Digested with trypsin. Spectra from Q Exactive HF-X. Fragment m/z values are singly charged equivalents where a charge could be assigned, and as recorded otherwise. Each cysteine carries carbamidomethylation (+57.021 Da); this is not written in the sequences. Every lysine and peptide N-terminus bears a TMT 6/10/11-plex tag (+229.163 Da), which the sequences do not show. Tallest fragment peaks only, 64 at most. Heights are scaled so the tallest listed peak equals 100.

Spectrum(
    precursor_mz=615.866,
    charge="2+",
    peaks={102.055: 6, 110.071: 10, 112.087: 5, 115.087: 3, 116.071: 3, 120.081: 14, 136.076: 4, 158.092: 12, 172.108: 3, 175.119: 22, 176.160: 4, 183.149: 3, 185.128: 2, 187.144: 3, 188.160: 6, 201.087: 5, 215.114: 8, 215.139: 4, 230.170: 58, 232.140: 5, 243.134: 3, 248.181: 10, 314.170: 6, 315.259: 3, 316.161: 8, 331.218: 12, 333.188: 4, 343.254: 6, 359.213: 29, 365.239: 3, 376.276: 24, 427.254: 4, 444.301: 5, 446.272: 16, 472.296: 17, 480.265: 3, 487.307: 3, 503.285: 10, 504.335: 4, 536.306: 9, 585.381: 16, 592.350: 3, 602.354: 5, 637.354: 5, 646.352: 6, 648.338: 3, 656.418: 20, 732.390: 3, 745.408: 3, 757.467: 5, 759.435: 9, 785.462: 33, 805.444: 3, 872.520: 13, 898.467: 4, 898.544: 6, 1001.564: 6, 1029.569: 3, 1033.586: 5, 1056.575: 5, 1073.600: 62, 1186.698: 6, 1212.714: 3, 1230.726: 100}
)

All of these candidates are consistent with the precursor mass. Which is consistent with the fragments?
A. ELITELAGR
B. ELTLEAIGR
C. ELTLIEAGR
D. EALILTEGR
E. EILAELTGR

EILAELTGR, labeled E. b and y ion matches: 8 for A, 6 for B, 6 for C, 5 for D and 13 for E.

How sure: almost certain, 99%
Annotation: precursor+ at 1230.726; cleaved tag at 230.170; b5+ at 785.462; b1+ at 359.213; y1+ at 175.119; b4+ at 656.418; b2+ at 472.296; b3+ at 585.381; y4+ at 446.272; y8+ at 872.520; a1+ at 331.218; y1-NH3+ at 158.092; y7+ at 759.435; y3-NH3+ at 316.161; y2-NH3+ at 215.114; int. LAE at 314.170; b6+ at 898.544; y6+ at 646.352; Imm-E at 102.055; y2+ at 232.140; a2+ at 444.301; Imm-R-NH3 at 112.087; a5+ at 757.467; y3+ at 333.188; int. ILAE at 427.254